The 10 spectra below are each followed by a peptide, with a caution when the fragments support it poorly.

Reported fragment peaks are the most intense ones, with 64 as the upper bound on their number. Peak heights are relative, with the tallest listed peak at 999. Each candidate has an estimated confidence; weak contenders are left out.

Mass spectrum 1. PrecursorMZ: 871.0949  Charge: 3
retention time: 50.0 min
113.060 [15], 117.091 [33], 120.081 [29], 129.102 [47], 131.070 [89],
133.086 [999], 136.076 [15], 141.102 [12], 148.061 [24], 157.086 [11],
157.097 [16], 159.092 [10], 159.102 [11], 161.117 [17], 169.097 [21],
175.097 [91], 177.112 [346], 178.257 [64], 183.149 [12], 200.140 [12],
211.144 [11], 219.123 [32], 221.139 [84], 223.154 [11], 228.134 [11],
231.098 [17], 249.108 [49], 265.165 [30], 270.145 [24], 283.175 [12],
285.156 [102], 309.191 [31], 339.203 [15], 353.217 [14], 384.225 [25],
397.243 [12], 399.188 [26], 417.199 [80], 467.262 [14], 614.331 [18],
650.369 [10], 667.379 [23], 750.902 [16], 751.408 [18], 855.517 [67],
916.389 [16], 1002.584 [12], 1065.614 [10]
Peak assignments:
148.061,y1
249.108,y2
417.199,y4
157.097,b2
285.156,b3
384.225,b4
667.379,b7
231.098,y2-H2O
399.188,y4-H2O
129.102,a2
120.081,Imm-F
159.092,Imm-W
Candidate sequences:
1. GVQVPSVPIQQFPTEDWSAQPATE [probable]
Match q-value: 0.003

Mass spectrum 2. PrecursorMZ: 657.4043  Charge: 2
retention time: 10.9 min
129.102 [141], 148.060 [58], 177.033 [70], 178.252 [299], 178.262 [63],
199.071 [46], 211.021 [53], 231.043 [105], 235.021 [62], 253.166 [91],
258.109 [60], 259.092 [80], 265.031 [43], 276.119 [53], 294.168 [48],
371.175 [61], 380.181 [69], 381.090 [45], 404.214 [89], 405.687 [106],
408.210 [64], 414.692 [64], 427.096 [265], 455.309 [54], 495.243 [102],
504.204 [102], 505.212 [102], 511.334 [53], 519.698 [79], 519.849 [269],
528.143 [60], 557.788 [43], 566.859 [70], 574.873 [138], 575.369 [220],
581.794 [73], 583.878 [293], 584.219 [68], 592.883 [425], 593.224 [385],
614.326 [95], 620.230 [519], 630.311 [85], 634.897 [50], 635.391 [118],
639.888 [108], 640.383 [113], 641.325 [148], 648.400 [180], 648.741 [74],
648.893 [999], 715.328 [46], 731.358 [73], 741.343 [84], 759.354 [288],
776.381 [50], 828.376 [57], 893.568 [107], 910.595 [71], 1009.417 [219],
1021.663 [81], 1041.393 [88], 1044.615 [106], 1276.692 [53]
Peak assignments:
148.060,y1
276.119,y2
404.214,y3
1044.615,y9
910.595,b8
519.849,b9++
583.878,b10++
258.109,y2-H2O
259.092,y2-NH3
253.166,b2-NH3
893.568,b8-NH3
1021.663,b9-NH3
511.334,b9-NH3++
574.873,b10-H2O++
575.369,b10-NH3++
648.400,precursor-H2O++
648.893,precursor-NH3++
Candidate sequences:
1. LRARLTAKKQE [probable]
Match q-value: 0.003

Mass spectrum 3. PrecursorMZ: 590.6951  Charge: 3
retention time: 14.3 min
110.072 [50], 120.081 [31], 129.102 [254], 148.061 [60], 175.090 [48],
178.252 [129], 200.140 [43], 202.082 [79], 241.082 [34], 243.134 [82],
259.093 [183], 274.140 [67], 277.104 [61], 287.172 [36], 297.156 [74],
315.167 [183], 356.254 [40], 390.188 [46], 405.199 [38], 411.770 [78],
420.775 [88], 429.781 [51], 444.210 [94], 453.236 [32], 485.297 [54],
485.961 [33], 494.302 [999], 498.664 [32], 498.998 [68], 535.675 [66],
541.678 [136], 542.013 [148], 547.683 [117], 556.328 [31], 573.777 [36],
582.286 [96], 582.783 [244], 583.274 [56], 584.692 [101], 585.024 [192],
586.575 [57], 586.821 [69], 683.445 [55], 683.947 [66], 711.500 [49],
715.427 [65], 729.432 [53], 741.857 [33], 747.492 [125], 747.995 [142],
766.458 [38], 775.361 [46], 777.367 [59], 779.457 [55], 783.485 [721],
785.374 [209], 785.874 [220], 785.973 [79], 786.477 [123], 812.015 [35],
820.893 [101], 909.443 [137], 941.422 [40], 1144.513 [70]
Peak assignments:
148.061,y1
277.104,y2
405.199,y3
494.302,y8++
729.432,y12++
785.973,y13++
200.140,b2
783.485,b7
683.445,b12++
747.492,b13++
812.015,b14++
259.093,y2-H2O
485.297,y8-H2O++
766.458,b7-NH3
584.692,precursor-H2O+++
585.024,precursor-NH3+++
683.947,b12++ 13C
747.995,b13++ 13C
786.477,y13++ 13C
Candidate sequences:
1. AKIKARDLRGKKKEE [probable]
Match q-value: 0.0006

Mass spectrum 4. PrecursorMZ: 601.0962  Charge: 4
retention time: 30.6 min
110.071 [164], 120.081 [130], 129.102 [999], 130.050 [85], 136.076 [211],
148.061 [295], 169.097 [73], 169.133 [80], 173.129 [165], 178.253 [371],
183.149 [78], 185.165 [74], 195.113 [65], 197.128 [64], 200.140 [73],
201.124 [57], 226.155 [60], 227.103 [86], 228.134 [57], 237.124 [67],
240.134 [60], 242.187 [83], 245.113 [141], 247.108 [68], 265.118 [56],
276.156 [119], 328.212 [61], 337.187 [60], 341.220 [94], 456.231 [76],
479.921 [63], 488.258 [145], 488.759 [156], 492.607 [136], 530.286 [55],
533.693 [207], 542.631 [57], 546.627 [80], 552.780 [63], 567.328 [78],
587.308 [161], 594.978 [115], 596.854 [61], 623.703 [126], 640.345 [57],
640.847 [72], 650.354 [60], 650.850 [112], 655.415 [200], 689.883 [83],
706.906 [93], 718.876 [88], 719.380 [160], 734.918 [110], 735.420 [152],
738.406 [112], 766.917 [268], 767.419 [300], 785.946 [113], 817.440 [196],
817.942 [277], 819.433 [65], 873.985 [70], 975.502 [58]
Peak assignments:
148.061,y1
276.156,y2
640.345,y10++
689.883,y11++
738.406,y12++
492.607,y12+++
766.917,y13++
817.440,y14++
873.985,y15++
242.187,b2
655.415,b6
328.212,b6++
130.050,y1-H2O
734.918,y13-CH4SO++
169.133,b3-H2O++
136.076,Imm-Y
640.847,y10++ 13C
735.420,y13-CH4SO++ 13C
767.419,y13++ 13C
817.942,y14++ 13C
Candidate sequences:
1. LKLATQLTGPVM[Oxidation]PVRNVYKKE [probable]
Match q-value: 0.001

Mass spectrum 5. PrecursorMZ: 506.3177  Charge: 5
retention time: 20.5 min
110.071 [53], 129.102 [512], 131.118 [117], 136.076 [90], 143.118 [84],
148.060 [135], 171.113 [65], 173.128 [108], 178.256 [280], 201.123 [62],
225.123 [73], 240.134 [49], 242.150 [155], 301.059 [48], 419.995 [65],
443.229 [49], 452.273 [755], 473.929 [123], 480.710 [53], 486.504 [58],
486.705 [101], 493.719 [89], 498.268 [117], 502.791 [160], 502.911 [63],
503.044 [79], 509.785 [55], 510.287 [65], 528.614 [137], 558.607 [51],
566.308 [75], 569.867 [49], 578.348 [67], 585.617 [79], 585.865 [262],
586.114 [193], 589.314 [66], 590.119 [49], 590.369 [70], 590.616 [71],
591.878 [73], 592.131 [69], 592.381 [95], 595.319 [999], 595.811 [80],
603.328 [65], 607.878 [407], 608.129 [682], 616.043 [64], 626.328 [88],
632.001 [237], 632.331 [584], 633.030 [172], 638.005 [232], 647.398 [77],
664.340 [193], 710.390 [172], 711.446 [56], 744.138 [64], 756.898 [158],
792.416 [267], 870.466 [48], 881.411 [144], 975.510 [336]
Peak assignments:
148.060,y1
510.287,y8++
486.504,y20^5
171.113,b2
143.118,a2
502.911,precursor-NH3^5
486.705,y20^5 13C
Candidate sequences:
1. VAQKKKISQKKLKKQKLM[Oxidation]ARE [uncertain]

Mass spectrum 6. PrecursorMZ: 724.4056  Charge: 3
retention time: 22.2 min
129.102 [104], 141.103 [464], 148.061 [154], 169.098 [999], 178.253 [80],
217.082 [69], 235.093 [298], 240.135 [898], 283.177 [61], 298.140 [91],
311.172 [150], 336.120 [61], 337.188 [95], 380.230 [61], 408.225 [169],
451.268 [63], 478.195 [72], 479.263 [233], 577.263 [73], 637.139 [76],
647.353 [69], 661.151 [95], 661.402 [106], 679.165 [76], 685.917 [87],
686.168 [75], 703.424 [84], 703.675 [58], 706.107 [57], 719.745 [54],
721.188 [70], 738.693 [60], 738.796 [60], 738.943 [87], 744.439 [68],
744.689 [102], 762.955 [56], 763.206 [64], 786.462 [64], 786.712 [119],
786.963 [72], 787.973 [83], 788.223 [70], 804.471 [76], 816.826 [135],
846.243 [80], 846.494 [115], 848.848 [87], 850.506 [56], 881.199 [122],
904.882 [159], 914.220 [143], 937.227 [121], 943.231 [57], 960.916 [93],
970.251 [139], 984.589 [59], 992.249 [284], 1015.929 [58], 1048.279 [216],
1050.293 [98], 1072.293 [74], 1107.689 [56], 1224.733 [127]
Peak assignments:
148.061,y1
283.177,b6-H2O++
Candidate sequences:
1. AVGNIKVTKSPQKSTVLTNGE [uncertain]

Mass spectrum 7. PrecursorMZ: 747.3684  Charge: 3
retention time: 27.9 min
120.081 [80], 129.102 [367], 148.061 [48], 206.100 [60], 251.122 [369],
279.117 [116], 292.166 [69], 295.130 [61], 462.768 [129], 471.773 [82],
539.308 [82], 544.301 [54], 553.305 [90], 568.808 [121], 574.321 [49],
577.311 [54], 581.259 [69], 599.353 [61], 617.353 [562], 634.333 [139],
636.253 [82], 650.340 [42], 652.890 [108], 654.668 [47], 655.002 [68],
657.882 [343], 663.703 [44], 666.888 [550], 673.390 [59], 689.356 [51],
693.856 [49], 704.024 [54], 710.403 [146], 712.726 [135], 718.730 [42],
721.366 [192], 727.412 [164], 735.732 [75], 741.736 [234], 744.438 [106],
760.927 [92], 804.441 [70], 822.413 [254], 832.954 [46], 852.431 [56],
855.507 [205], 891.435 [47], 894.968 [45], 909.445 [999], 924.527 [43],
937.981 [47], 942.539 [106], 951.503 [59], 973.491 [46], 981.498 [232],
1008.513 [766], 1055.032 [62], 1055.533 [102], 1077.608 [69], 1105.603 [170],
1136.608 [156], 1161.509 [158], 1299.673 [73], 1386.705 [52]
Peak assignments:
148.061,y1
295.130,y2
636.253,y5
1161.509,y10
581.259,y10++
937.981,y17++
981.498,y18++
654.668,y18+++
1055.032,y19++
279.117,b2
852.431,b8
951.503,b9
973.491,b18++
251.122,a2
120.081,Imm-F
655.002,y18+++ 13C
1055.533,y19++ 13C
Candidate sequences:
1. MFSSSAKIVKPNGEKPDEFE [probable]
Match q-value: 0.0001

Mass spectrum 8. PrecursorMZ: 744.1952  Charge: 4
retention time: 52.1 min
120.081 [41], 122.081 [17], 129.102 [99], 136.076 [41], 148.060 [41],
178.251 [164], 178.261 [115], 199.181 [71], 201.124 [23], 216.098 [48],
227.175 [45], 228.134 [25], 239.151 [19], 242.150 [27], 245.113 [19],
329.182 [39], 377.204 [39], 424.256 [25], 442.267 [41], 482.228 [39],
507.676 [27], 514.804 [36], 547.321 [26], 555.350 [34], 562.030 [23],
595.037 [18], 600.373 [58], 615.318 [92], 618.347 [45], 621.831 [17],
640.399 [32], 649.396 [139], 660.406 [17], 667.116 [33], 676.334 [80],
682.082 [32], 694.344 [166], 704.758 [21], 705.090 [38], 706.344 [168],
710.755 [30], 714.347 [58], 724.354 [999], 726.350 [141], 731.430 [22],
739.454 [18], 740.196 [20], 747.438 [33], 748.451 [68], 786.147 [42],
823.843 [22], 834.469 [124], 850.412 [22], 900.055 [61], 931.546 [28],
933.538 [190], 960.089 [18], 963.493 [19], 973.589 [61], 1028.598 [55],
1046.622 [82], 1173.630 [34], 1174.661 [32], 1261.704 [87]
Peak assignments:
148.060,y1
377.204,y3
618.347,y5
731.430,y6
931.546,y8
1028.598,y9
514.804,y9++
507.676,b13+++
562.030,b14+++
900.055,b15++
600.373,b15+++
973.589,b16++
649.396,b16+++
710.755,b18+++
748.451,b19+++
786.147,b20+++
823.843,b21+++
120.081,Imm-F
136.076,Imm-Y
Candidate sequences:
1. RLLRKKLAKKGIDYDFPSLILQKTE [probable]
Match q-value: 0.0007

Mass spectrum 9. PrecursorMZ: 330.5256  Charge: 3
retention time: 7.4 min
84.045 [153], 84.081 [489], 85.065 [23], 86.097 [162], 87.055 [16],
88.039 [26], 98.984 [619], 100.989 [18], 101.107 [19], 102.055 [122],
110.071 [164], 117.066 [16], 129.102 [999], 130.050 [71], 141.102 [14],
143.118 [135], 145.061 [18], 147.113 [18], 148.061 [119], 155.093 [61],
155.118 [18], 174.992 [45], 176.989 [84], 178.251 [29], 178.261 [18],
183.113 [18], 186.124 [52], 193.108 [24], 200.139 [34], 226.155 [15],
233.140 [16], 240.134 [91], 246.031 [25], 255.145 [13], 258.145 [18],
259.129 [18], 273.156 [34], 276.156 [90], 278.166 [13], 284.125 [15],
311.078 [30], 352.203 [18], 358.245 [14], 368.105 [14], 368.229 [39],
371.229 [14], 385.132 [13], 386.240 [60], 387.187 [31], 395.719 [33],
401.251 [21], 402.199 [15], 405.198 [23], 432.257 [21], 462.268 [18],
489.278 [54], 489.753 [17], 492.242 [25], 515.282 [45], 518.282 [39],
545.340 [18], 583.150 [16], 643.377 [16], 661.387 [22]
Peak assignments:
148.061,y1
276.156,y2
405.198,y3
518.282,y4
352.203,y6++
395.719,y7++
200.139,b2
130.050,y1-H2O
258.145,y2-H2O
259.129,y2-NH3
387.187,y3-H2O
183.113,b2-NH3
84.045,Imm-E-H2O
84.081,Imm-K-NH3
86.097,Imm-L/I
101.107,Imm-K
102.055,Imm-E
Candidate sequences:
1. AKSGKLEKE [probable]
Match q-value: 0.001

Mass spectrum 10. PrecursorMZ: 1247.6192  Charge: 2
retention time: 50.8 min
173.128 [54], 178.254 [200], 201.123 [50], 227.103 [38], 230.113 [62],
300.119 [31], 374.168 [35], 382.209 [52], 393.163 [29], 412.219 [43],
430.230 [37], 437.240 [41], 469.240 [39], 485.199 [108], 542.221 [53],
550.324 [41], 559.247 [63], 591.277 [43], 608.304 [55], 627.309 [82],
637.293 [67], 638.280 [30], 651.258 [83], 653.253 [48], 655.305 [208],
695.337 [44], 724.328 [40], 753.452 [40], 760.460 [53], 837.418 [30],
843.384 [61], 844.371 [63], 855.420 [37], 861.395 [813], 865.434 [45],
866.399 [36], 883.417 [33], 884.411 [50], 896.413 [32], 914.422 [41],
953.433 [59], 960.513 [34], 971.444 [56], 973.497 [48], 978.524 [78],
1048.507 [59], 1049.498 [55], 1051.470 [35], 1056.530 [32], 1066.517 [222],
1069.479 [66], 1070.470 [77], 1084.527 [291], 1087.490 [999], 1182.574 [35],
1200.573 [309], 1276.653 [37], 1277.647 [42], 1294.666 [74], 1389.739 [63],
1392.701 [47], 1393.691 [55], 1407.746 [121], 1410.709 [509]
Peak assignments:
393.163,y4
651.258,y7
861.395,y9
1087.490,y11
1200.573,y12
1410.709,y14
201.123,b2
430.230,b4
914.422,b9
971.444,b10
1084.527,b11
1294.666,b13
1407.746,b14
843.384,y9-H2O
844.371,y9-NH3
1069.479,y11-H2O
1070.470,y11-NH3
1182.574,y12-H2O
1392.701,y14-H2O
1393.691,y14-NH3
412.219,b4-H2O
896.413,b9-H2O
953.433,b10-H2O
1066.517,b11-H2O
1276.653,b13-H2O
1277.647,b13-NH3
1389.739,b14-H2O
173.128,a2
1056.530,a11
227.103,int(PE)
230.113,int(TQ)
300.119,int(PSD)
382.209,int(PLGN)
437.240,int(LPEP)
469.240,int(PLGNS)
485.199,int(PSDGQ)
542.221,int(PSDGQG)
550.324,int(PLLPE)
608.304,int(PEPLGN)
Candidate sequences:
1. SLTQPSDGQGLPLLPEPLGNSTSGE [probable]
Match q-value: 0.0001

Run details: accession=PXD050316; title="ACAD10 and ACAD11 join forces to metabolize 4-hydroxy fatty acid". This sample is of Homo sapiens origin. HA/SBP-tagged ACAD10 affinity-purified from HepG2 lysate with anti-HA or streptavidin beads; S-Trap digestion with trypsin/LysC; nano-LC reversed-phase C18 gradient; Orbitrap Fusion Lumos DDA with HCD, Orbitrap MS1/MS2; Proteome Discoverer Sequest search. Sample details: material: cell lysate affinity pull-down; extract: anti-HA pull-down. Peptides were fragmented with HCD and the spectra were recorded on Orbitrap Fusion Lumos.